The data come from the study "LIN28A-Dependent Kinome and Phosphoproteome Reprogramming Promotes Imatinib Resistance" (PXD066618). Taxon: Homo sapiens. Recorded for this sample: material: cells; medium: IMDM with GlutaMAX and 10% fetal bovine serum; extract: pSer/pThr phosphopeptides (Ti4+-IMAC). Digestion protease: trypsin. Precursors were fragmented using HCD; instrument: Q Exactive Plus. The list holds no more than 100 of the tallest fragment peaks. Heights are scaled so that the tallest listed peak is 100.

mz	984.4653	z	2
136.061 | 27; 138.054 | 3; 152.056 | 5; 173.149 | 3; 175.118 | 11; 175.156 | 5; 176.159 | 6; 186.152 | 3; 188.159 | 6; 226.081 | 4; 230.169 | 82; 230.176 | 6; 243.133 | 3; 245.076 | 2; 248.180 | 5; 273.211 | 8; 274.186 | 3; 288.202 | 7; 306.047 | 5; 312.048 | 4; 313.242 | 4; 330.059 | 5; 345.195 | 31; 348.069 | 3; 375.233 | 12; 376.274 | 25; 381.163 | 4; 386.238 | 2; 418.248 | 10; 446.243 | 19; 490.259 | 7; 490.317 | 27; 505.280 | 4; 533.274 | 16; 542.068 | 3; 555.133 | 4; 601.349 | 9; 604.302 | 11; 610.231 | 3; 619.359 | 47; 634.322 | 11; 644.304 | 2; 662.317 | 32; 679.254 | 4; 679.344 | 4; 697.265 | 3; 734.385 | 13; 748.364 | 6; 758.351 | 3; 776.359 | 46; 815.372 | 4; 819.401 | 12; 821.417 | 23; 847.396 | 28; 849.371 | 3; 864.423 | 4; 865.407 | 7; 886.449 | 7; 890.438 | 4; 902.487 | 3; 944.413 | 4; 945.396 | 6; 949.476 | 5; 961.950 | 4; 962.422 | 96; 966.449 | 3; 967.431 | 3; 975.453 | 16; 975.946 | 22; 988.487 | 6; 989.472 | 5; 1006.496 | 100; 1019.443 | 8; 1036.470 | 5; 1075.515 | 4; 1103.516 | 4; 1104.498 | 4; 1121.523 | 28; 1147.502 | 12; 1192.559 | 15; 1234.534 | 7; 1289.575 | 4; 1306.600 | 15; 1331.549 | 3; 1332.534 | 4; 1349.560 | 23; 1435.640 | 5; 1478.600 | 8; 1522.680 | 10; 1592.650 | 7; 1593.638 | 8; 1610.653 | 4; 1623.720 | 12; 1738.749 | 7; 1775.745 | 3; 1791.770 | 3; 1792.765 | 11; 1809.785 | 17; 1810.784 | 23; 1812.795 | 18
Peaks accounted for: y7 (1006.496); b7 (962.422); intact tag (230.169); y3 (619.359); b5 (776.359); b4 (662.317); b1 (345.195); b6 (847.396); y8 (1121.523); y2 (490.317); y1 (376.274); b11 (1349.560); y5 (821.417); prec-NH3 2+ (975.946); b2 (446.243); b3 (533.274); prec-H2O 2+ (975.453); y9 (1192.559); y10 (1306.600); y4 (734.385); b9 (1147.502); y13 (1623.720); a6 (819.401); a4 (634.322); a2 (418.248); y12 (1522.680); y3-H2O (601.349); b8 (1019.443); b12 (1478.600); b10 (1234.534); b13 (1592.650); y7-H2O (988.487); b7-NH3 (945.396); a5 (748.364); y6 (949.476); y7-NH3 (989.472); y11 (1435.640); b7-H2O (944.413); y10-NH3 (1289.575); y8-H2O (1103.516); y8-NH3 (1104.498); a3 (505.280); b11-NH3 (1332.534); b5-H2O (758.351); b11-H2O (1331.549); b4-H2O (644.304); int(DE) (245.076)
Candidate: (+229.16)-DTSENADGQSDENK(+229.16) 99%
PTMs: a TMT 6/10/11-plex tag on the N-terminus and a TMT 6/10/11-plex tag on K14
Calculated monoisotopic mass: 1966.9122 Da
Precursor mass error: +2.0 ppm
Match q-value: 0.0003
Organism: Homo sapiens